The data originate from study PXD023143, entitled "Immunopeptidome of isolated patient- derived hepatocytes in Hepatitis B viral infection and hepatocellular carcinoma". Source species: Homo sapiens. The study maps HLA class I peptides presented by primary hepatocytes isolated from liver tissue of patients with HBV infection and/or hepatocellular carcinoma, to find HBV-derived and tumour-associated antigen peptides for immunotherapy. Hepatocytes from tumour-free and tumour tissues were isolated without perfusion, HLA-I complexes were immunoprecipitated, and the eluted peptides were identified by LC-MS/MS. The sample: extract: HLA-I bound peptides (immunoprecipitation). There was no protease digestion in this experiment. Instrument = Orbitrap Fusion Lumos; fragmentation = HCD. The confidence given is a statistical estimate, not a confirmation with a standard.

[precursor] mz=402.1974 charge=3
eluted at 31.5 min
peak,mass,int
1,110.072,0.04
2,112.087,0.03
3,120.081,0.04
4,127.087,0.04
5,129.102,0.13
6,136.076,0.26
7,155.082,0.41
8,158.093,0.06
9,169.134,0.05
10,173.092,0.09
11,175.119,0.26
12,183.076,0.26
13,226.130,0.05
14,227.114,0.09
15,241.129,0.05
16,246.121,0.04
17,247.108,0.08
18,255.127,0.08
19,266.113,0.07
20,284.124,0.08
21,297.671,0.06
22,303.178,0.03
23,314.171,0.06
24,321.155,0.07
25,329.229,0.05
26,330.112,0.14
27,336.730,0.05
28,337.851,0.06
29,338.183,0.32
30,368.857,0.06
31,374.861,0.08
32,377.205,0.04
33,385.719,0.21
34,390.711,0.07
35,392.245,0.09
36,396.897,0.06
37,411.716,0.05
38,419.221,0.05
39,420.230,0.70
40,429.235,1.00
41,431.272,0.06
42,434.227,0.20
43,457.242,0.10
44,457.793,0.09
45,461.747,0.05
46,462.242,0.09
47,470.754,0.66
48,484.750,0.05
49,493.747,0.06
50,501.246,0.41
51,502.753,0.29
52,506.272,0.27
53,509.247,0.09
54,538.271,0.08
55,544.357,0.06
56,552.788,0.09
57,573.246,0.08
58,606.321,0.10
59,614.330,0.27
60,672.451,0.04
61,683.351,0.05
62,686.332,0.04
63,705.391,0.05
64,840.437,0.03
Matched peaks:
  112.087 Imm-R-NH3
  136.076 Imm-Y
  158.093 y_1-NH3
  173.092 a_2
  175.119 y_1
  183.076 b_2-H2O
  284.124 b_3-CH4SO
  321.155 y_2-NH3
  330.112 b_3-H2O
  338.183 y_2
  377.205 y_5-NH3++
  385.719 y_5++
  420.230 y_6-H2O++
  429.235 y_6++
  470.754 y_7-CH4SO++
  493.747 y_7-H2O++
  501.246 y_3
  502.753 y_7++
  506.272 y_8-CH4SO++
  538.271 y_8++
  573.246 b_5-H2O
  614.330 y_4
  686.332 b_6-H2O
  840.437 y_6-NH3
Interpretation: EAM[+15.9949]SRIYYR
Conf.: 99%
PTMs: oxidation on M3 | Formula: C52H81N15O16S | Error: -0.2 ppm | Backbone bonds with an ion: 8 of 8 | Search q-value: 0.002 | Protein: Ras-related protein Rab-24 (RAB24, Q969Q5) | Position in protein: 71-79